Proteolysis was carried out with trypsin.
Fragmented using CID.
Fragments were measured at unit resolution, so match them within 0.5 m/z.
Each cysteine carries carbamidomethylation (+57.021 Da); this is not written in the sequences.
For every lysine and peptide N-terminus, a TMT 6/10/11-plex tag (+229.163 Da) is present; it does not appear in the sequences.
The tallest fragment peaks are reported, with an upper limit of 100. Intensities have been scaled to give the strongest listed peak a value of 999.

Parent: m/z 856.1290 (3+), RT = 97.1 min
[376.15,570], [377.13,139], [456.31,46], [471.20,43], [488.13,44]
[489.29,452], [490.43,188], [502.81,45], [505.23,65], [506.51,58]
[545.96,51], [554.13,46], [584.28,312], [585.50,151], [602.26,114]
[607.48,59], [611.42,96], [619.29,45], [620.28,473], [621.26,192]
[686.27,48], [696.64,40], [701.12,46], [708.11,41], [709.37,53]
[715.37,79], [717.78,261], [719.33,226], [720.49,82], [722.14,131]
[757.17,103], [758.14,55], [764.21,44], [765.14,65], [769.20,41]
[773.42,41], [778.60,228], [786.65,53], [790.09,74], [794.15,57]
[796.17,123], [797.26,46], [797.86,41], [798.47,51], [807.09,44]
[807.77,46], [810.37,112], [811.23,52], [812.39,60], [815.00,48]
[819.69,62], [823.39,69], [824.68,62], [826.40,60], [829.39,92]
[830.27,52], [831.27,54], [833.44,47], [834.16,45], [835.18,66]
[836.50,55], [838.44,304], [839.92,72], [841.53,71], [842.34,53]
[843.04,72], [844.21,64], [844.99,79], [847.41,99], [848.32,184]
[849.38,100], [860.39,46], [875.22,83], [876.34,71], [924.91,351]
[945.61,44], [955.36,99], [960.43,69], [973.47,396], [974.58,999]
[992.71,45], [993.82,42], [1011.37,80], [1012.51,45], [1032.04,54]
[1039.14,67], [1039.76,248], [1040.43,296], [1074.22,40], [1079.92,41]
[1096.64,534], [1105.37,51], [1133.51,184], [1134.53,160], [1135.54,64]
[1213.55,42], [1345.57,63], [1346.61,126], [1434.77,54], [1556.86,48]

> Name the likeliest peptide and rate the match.
LLQPEYCPDPLYEVMLK
Match probability: 99%
Alternatives: nothing close

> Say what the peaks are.
376.15 y1, 489.29 y2, 620.28 y3, 719.33 y4, 848.32 y5, 1011.37 y6, 611.42 y8(2+), 717.78 y10(2+), 456.31 b2, 584.28 b3, 810.37 b5, 973.47 b6, 1133.51 b7, 1345.57 b9, 722.14 b10(2+), 778.60 b11(2+), 924.91 b13(2+), 1039.76 b15(2+), 471.20 y2-18, 955.36 b6-18, 1213.55 b8-17, 602.26 y3-18 or y8-18(2+), 377.13 y1 iso1, 490.43 y2 iso1, 621.26 y3 iso1, 720.49 y4 iso1, 811.23 b5 iso1, 849.38 y5 iso1, 1012.51 y6 iso1, 1134.53 b7 iso1

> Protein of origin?
Hepatocyte growth factor receptor (MET, P08581), residues 1302 to 1318.